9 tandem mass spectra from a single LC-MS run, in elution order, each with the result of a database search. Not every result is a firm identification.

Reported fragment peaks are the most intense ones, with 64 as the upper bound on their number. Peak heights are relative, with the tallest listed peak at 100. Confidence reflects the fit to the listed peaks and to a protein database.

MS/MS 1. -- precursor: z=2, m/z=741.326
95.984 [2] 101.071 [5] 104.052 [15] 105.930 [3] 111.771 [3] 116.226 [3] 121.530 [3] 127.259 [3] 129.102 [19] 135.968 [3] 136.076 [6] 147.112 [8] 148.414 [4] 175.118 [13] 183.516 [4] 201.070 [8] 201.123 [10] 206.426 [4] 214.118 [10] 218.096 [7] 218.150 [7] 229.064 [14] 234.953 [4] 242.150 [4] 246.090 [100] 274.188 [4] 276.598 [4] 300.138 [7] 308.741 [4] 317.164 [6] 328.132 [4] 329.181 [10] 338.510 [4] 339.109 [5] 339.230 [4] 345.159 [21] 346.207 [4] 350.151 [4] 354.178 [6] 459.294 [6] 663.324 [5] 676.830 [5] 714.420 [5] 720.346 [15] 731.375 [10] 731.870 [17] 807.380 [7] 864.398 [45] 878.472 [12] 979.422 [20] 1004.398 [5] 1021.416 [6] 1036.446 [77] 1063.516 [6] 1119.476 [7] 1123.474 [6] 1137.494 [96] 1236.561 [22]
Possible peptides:
- MNVTGDGSGC(+71.04)NTVR: leaning, 70%
Peak identities:
104.052: immonium M
175.118: y1
201.123: VT internal
214.118: NV internal
218.096: a2
229.064: b2-17
246.090: b2
274.188: y2
317.164: a3
328.132: b3-17
345.159: b3
663.324: y5
720.346: y6
807.380: y7
864.398: y8
979.422: y9
1036.446: y10
1119.476: y11-18
1137.494: y11
1236.561: y12

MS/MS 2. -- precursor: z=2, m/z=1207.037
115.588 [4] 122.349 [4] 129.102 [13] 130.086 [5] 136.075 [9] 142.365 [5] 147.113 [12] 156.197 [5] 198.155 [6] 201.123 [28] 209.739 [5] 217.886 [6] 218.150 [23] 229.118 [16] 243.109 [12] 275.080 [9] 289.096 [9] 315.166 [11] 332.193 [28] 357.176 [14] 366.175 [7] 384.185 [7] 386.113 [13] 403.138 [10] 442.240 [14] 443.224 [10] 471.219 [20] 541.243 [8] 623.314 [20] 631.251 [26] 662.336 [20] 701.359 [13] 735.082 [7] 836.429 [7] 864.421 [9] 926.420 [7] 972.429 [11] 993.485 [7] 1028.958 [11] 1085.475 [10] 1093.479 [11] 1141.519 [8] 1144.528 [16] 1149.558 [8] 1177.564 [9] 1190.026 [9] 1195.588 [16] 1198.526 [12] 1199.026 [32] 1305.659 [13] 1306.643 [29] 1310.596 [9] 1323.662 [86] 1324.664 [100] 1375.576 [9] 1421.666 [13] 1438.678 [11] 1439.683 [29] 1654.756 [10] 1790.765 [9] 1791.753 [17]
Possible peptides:
- DLQNC(+57.02)QSEN(+0.98)QRLSSEYQNAK: confident, 99%
Peak identities:
129.102: y1-18
130.086: y1-17
136.075: immonium Y
147.113: y1
201.123: a2
218.150: y2
229.118: b2
243.109: QN internal
275.080: NC(+57.02) internal
289.096: C(+57.02)Q internal
315.166: y3-17
332.193: y3
357.176: b3
403.138: QNC(+57.02) internal
442.240: y4-18
443.224: y4-17
471.219: b4
623.314: y5
631.251: b5
662.336: y11(2+)
926.420: y8
1028.958: y17(2+)
1198.526: prec-17(2+)
1199.026: prec-17(2+) M+1
1305.659: y11-18
1306.643: y11-17
1323.662: y11
1324.664: y11 M+1
1421.666: y12-17
1438.678: y12
1654.756: y14
1790.765: b15

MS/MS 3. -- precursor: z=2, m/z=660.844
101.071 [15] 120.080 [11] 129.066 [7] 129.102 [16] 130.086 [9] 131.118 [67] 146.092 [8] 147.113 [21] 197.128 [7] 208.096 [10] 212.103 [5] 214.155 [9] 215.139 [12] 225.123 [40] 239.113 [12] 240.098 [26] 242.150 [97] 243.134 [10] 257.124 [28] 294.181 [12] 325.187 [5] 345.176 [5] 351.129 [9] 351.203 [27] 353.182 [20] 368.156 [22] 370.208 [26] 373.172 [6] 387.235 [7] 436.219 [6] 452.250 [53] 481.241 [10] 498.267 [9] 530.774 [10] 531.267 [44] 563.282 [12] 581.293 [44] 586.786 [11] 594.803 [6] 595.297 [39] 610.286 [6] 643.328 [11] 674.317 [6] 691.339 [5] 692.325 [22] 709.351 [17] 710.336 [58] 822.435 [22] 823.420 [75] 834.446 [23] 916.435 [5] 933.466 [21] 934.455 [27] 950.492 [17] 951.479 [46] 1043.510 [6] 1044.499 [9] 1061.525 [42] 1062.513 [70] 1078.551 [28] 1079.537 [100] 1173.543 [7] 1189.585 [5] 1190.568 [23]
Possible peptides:
- LQQQLQ(+0.98)ETGFK: leaning, 80%
Peak identities:
101.071: immonium Q
120.080: immonium F
129.102: y1-18
130.086: y1-17
147.113: y1
214.155: a2
215.139: LQ(+0.98)-28 internal
225.123: b2-17
242.150: b2
243.134: LQ(+0.98) internal
257.124: QQ internal
294.181: y2
351.203: y3
353.182: b3-17
370.208: b3
452.250: y4
481.241: b4-17
498.267: b4
531.267: y9-18(2+)
563.282: y5-18
581.293: y5
595.297: y10-18(2+)
692.325: y6-18
710.336: y6
823.420: y7
933.466: y8-18
934.455: y8-17
951.479: y8
1061.525: y9-18
1062.513: y9-17
1079.537: y9
1189.585: y10-18
1190.568: y10-17

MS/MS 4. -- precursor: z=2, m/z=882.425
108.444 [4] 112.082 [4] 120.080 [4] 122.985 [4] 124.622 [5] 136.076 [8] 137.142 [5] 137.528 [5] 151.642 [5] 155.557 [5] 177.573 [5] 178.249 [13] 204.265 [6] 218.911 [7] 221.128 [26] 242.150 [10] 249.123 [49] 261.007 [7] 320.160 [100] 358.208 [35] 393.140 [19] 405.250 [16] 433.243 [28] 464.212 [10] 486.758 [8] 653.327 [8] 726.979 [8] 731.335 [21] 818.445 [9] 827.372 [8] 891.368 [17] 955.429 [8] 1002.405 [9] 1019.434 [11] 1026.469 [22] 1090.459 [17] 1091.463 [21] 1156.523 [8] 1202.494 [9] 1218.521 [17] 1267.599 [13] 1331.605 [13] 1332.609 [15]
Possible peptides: unknown

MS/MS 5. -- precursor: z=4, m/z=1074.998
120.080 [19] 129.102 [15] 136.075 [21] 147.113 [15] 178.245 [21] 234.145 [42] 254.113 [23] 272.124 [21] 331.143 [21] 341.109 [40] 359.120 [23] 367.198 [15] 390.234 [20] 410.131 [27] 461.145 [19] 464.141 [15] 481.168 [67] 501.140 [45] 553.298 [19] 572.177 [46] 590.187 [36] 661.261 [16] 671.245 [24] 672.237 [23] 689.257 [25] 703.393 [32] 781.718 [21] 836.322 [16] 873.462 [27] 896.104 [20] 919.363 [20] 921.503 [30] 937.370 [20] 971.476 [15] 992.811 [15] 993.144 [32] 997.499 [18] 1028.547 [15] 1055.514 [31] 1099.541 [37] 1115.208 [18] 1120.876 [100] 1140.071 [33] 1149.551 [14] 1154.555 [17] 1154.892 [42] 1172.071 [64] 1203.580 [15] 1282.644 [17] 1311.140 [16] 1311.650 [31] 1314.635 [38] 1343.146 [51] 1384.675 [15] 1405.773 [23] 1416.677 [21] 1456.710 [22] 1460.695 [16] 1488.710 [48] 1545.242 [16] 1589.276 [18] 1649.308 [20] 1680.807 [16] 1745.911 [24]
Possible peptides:
- ENN(+0.98)C(+57.02)AVFTPSSIGSFGPSTPHDM(+15.99)TPQDTVQRPGTIYGVSK: tentative, 45%
- EN(+0.98)NC(+57.02)AVFTPSSIGSFGPSTPHDM(+15.99)TPQDTVQRPGTIYGVSK: tentative, 40%
Too few site-determining ions to place the modification firmly.
Peak identities for the leading candidate:
120.080: immonium F
129.102: y1-18
136.075: immonium Y
147.113: y1
234.145: y2
254.113: PSS-18 internal
272.124: PSS internal
331.143: C(+57.02)AV internal
341.109: b3-18
359.120: b3
390.234: y4
461.145: NN(+0.98)C(+57.02)A internal
501.140: b4-18
553.298: y5
572.177: b5-18
590.187: b5
661.261: a6
671.245: b6-18
689.257: b6
703.393: y13(2+)
781.718: y21(3+)
836.322: b7
873.462: y16(2+)
919.363: b8-18
921.503: y9
937.370: b8
992.811: y28(3+)
993.144: y28(3+) M+1
997.499: y18(2+)
1120.876: y32(3+)
1140.071: y21-64(2+)
1154.555: y33(3+)
1154.892: y33(3+) M+1
1172.071: y21(2+)
1203.580: y34(3+)
1282.644: y24-64(2+)
1314.635: y24(2+)
1343.146: y25(2+)
1384.675: y26-64(2+)
1405.773: y13
1416.677: y26(2+)
1456.710: y28-64(2+)
1488.710: y28(2+)
1545.242: y29(2+)
1680.807: y32(2+)
1745.911: y16

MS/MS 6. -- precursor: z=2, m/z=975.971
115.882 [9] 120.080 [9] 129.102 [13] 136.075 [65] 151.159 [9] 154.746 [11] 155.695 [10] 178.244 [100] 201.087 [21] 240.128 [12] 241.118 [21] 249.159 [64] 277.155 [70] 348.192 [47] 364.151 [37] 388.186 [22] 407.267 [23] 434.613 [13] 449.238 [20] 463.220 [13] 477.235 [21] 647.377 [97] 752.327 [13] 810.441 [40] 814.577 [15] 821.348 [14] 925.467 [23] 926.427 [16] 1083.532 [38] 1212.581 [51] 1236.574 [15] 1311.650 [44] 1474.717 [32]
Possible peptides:
- YLAEYVESADYPE(+14.02)FIK: fairly confident, 90%
Peak identities:
120.080: immonium F
129.102: y1-18
136.075: immonium Y
201.087: AE internal
241.118: PE(+14.02) internal
249.159: a2
277.155: b2
348.192: b3
364.151: AEY internal
388.186: PE(+14.02)F internal
407.267: y3
449.238: a4
463.220: AEYV internal
477.235: b4
647.377: y5
810.441: y6
925.467: y7
1083.532: y9
1212.581: y10
1311.650: y11
1474.717: y12

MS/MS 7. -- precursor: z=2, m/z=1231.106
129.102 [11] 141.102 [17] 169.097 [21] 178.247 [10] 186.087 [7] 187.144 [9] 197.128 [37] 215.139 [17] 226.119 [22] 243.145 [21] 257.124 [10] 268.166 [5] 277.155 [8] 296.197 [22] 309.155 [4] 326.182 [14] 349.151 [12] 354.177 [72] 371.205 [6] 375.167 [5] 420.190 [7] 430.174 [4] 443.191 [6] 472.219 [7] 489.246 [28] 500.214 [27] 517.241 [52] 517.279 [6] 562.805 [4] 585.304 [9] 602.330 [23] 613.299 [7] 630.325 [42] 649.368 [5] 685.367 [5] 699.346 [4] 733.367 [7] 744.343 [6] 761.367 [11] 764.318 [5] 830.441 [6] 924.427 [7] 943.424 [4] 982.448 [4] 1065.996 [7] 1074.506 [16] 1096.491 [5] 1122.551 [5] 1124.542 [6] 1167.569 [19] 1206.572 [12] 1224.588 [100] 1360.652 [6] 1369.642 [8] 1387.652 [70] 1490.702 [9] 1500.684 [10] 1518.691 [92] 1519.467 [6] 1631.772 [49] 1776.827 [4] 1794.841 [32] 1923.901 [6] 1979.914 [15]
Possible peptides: unassigned

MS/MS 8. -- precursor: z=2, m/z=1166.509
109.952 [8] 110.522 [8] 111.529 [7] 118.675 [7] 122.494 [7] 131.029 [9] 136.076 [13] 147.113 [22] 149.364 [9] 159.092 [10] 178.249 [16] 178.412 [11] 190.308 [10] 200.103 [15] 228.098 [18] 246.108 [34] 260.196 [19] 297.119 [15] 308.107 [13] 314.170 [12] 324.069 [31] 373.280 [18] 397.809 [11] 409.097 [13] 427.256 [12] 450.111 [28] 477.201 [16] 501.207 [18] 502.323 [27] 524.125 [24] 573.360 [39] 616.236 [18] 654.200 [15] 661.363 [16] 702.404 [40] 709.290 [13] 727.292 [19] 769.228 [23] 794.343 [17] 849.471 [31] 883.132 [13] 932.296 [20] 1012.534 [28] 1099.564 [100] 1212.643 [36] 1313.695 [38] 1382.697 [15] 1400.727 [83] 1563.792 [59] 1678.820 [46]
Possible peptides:
- SGTC(+119.00)WDYSTLSYFEAEILK: fairly confident, 90%
Peak identities:
136.076: immonium Y
147.113: y1
159.092: immonium W
228.098: b3-18
246.108: b3
260.196: y2
314.170: AEI internal
324.069: TC(+119.00) internal
373.280: y3
409.097: C(+119.00)W internal
427.256: AEIL internal
450.111: b4-18
477.201: FEAE internal
502.323: y4
524.125: C(+119.00)WD internal
573.360: y5
654.200: b5
702.404: y6
769.228: b6
849.471: y7
932.296: b7
1012.534: y8
1099.564: y9
1212.643: y10
1313.695: y11
1400.727: y12
1563.792: y13
1678.820: y14

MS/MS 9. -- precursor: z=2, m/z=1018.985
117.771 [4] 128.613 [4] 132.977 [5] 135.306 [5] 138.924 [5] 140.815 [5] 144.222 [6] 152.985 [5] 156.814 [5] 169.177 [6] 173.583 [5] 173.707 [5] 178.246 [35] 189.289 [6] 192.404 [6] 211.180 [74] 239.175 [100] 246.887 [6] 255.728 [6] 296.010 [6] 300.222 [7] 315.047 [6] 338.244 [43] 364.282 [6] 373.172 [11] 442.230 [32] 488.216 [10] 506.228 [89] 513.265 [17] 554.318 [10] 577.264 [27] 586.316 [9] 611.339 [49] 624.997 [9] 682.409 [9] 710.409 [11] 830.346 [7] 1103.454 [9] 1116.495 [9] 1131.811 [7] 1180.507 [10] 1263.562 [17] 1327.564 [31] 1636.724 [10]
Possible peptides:
- (+26.02)-IVVTDGVFSMDGNVAPM(+15.99)DK: doubtful, 35%
Peak identities:
211.180: a2
239.175: b2
338.244: b3
373.172: VTDG internal
442.230: y4-64
488.216: y4-18
506.228: y4
513.265: y5-64
554.318: b5
577.264: y5
611.339: b6
682.409: a7
710.409: b7
1116.495: y11-64
1263.562: y12-64
1327.564: y12

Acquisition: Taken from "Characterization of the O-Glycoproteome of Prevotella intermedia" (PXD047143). The analysed material came from Prevotella intermedia ATCC 25611 = DSM 20706. Sample details: strain: ATCC 25611. Digestion: trypsin. Instrument: Orbitrap Fusion Lumos.